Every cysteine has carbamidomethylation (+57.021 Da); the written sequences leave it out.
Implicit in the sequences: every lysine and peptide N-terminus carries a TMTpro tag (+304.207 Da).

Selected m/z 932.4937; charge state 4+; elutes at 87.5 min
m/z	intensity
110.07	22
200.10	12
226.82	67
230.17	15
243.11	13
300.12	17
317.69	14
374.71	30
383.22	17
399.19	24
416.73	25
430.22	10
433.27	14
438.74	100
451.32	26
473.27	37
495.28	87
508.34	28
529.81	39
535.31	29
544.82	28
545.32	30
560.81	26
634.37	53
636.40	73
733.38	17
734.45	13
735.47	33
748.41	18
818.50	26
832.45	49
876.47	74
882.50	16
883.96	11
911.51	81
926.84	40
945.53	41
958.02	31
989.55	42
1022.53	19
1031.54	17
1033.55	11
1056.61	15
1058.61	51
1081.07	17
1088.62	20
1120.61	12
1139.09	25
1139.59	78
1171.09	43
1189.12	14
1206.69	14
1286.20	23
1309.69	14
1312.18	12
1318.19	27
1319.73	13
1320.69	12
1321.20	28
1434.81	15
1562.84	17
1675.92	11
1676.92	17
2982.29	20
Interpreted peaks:
y1	451.32
y3	734.45
y18 2+	1171.09
b2	535.31
b3	634.37
b4	748.41
b5	876.47
b6	989.55
b7	1088.62
y18-CH4SO 2+	1139.09
Potential peptides:
1. ETVNQLVAQVPDSVIESETFAM[Oxidation]AGRPWK (0.90)
Modified residues: oxidation on M22
Precursor error: -3.4 ppm
Protein: 2-oxoadipate dioxygenase/decarboxylase (Bd2420, Q6MKH3)
Protein positions: 109-136
Observed mass: 3725.946 Da
Likely co-fragmented peptide: QEGNVILFIDELHTM[Oxidation]VGAGK, charge 3, m/z 932.52; its peaks: y2 508.34, y4 636.40, b4 733.38, y5 735.47, b5 832.45, y6 882.50, b6 945.53, b7 1058.61, y8 1120.61, b11 1562.84, b12 1675.92

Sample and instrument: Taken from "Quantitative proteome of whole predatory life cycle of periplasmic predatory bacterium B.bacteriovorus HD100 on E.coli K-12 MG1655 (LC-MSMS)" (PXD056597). Sample species: Bdellovibrio bacteriovorus HD100. Sample details: strain: HD100 and K-12 MG1655; material: cell pellet; genotype: wild type; medium: Ca/HEPES buffer. Proteins were cut into peptides with trypsin. Recorded on Orbitrap Fusion Lumos.